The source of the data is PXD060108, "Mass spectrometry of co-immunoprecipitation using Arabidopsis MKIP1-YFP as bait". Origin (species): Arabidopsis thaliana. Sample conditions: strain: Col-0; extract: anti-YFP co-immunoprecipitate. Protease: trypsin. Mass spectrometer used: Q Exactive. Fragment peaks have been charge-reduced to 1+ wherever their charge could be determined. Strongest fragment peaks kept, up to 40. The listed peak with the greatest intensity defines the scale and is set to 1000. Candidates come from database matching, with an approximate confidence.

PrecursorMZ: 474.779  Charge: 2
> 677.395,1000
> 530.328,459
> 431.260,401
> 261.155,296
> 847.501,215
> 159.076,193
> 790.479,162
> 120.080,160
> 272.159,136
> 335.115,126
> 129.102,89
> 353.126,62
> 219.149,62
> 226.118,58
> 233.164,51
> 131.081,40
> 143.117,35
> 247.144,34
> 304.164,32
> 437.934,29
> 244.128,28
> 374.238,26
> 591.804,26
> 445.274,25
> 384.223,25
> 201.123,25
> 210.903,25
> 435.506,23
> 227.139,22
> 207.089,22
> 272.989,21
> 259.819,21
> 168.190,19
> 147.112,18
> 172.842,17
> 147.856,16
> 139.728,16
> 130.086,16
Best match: TGLFVGLNK [secure, 99%]
Modifications: none
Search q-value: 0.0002
Neutral mass: 947.543 Da
Order not fixed by the main ion series: none
Identified fragments: 120.080: imm. F | 129.102: y1-H2O+ | 130.086: y1-NH3+ | 131.081: a2+ | 147.112: y1+ | 159.076: b2+ | 219.149: internal FV-CO | 244.128: y2-NH3+ | 247.144: internal FV | 261.155: y2+ | 272.159: b3+ | 304.164: internal FVG | 374.238: y3+ | 384.223: internal VGLN | 431.260: y4+ | 530.328: y5+ | 677.395: y6+ | 790.479: y7+ | 847.501: y8+